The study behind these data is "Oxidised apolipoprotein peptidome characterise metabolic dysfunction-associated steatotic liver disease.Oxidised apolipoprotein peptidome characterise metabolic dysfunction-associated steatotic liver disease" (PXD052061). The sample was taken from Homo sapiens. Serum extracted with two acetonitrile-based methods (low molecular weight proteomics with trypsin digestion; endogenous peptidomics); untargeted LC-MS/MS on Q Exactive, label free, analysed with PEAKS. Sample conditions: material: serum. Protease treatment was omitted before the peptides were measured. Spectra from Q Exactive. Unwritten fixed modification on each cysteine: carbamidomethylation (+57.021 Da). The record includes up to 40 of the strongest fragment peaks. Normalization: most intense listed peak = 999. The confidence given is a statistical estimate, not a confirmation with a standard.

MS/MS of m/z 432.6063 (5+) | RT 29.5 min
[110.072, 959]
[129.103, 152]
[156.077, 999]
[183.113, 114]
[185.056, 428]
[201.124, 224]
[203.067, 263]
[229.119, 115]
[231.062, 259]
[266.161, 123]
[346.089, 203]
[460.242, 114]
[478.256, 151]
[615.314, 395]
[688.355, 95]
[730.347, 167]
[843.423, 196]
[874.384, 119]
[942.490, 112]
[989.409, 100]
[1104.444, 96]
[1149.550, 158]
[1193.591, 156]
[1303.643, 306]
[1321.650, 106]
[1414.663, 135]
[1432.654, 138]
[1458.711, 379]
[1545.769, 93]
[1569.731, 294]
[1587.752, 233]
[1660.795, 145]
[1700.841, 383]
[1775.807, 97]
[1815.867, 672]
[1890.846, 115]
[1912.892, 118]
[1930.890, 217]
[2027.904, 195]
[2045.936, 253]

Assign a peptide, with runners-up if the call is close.
LDDDLEHQGGHVLDHGHKH
Certainty: very strong

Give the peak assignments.
156.077 is y1; 110.072 is H immonium; 1815.867 is y16; 615.314 is y5; 1700.841 is y15; 1458.711 is y13; 1303.643 is y12-H2O; 1569.731 is y14-H2O; 203.067 is internal DD-CO; 231.062 is internal DD; 2045.936 is y18; 1587.752 is y14; 201.124 is a2; 1930.890 is y17; 346.089 is internal DDD; 843.423 is y7; 2027.904 is y18-H2O; 730.347 is y6; 1193.591 is y11; 478.256 is y4; 266.161 is y2-H2O; 1912.892 is y17-H2O; 229.119 is b2; 460.242 is y4-H2O; 942.490 is y8; 1321.650 is y12

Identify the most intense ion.
That peak, m/z 156.077, is y1: the last residue (H), charge 1+.

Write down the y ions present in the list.
y1, y4, y5, y6, y7, y8, y11, y12, y13, y14, y15, y16, y17 and y18.

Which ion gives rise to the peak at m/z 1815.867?
For m/z 1815.867, the assignment is y16: the last 16 residues (DLEHQGGHVLDHGHKH), charge 1+.

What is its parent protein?
Kininogen-1 (KNG1, P01042), residues 479 to 497.